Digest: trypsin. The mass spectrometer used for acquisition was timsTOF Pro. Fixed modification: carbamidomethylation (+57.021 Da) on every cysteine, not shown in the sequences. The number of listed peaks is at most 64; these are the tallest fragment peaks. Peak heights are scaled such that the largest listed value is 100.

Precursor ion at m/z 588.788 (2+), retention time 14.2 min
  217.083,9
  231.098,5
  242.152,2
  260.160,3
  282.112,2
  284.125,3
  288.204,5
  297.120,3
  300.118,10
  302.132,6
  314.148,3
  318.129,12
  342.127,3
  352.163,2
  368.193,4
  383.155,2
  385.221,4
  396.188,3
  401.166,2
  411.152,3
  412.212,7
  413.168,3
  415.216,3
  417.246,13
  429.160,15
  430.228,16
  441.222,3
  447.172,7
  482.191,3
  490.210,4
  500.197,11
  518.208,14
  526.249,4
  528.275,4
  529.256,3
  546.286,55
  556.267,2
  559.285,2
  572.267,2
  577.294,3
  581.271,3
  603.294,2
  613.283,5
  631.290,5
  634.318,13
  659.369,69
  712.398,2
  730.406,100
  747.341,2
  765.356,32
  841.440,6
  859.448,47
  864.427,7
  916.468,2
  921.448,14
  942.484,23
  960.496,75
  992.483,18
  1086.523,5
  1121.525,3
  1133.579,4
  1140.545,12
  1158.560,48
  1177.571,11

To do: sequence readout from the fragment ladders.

Precursor neutral mass is 1175.561 Da (m/z 588.788, charge state 2+).

For the y series, read from the C-terminus and start from water plus a proton (19.018):
y2 288.204: +269.186 = tentatively L/I + R, order unknown
y3 417.246: +129.042 = E
y4 546.286: +129.040 = E
y5 659.369: +113.083 = L/I
y6 730.406: +71.037 = A
y7 859.448: +129.042 = E
y8 960.496: +101.048 = T
Going from the last y ion to the whole peptide (MH+): 216.07 = tentatively D + T, or E + S, order unknown

b-ion ladder, read starting at the N-terminus, from a single proton (1.007):
b2 217.083: +216.076 = tentatively D + T, or E + S, order unknown
b3 318.129: +101.046 = T
b4 447.172: +129.043 = E
b5 518.208: +71.036 = A
b6 631.290: +113.082 = L/I

That gives [216.076 Da]TEALEE[269.186 Da]; these steps do not settle the rest. L is written for L/I.

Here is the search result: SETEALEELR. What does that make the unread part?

216.076 = SE (calculated 216.075)
269.186 = LR (calculated 269.185)
Its calculated mass is 1175.567 Da, and the precursor gives 1175.561.

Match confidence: 99%
Peaks accounted for: 217.083 = b2, 231.098 = internal ET, 284.125 = internal TEA-H2O, 288.204 = y2, 300.118 = b3-H2O, 302.132 = internal TEA, 318.129 = b3, 415.216 = internal TEAL, 417.246 = y3, 429.160 = b4-H2O, 430.228 = y7(2+), 447.172 = b4, 490.210 = a5, 500.197 = b5-H2O, 518.208 = b5, 528.275 = y4-H2O, 529.256 = y4-NH3, 546.286 = y4, 603.294 = a6, 613.283 = b6-H2O, 631.290 = b6, 659.369 = y5, 712.398 = y6-H2O, 730.406 = y6, 841.440 = y7-H2O, 859.448 = y7, 942.484 = y8-H2O, 960.496 = y8